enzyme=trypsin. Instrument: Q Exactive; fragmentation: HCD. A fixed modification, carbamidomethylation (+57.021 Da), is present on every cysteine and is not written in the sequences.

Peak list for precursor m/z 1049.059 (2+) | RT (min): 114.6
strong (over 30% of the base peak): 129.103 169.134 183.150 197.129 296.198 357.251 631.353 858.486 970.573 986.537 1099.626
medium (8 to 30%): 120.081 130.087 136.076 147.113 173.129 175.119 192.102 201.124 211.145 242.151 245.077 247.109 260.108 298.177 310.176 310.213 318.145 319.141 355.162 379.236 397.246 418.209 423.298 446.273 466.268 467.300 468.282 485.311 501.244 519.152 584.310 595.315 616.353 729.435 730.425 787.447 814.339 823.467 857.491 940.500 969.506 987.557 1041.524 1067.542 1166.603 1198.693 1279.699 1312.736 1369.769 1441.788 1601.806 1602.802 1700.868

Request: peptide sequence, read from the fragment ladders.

Precursor (2+) at m/z 1049.059: neutral mass 2096.103 Da.

y series read C-terminus first; origin at water plus a proton (19.018):
y1 147.113: +128.095 = K
y3 357.251: +210.138 = maybe L/I + P; order not shown
y4 485.311: +128.060 = Q
y5 616.353: +131.042 = M
y6 729.435: +113.082 = L/I
y7 857.491: +128.056 = Q
y8 970.573: +113.082 = L/I
y10 1198.693: +228.120 = maybe D + L/I, or E + V; order not shown
y11 1312.736: +114.043 = N
y12 1441.788: +129.052 = E
y13 1601.806: +160.018 = C(+57.02)
y14 1700.868: +99.062 = V
Spacing between the final y ion and MH+: 396.24 = a stretch of undetermined residues

The b series goes from the N-terminus, and its starting value is a proton (1.007):
b2 201.124: +200.117 = maybe L/I + S, or T + V; order not shown
b3 298.177: +97.053 = P
b4 397.246: +99.069 = V

That gives {200.117}PVVCEN{228.120}LQLMQ{210.138}K; these steps do not settle the rest. L is written for L/I.

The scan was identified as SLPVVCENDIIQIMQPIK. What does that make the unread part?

200.117 = SL (calculated 200.116)
228.120 = DI (calculated 228.111)
210.138 = PI (calculated 210.137)
Whole peptide: calculated 2096.101 Da, measured 2096.103.

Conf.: secure, 99%
Peak assignments:
129.10: y1-H2O+
130.09: y1-NH3+
147.11: y1+
173.13: a2+
201.12: b2+
296.20: int(PVV)
298.18: b3+
310.21: int(LPV)
357.25: y3+
379.24: b4-H2O+
397.25: b4+
467.30: y4-H2O+
468.28: y4-NH3+
485.31: y4+
519.15: int(CEND)
616.35: y5+
729.44: y6+
857.49: y7+
940.50: y16-NH3++
970.57: y8+
1198.69: y10+
1312.74: y11+
1441.79: y12+
1601.81: y13+
1602.80: y13+ isotope
1700.87: y14+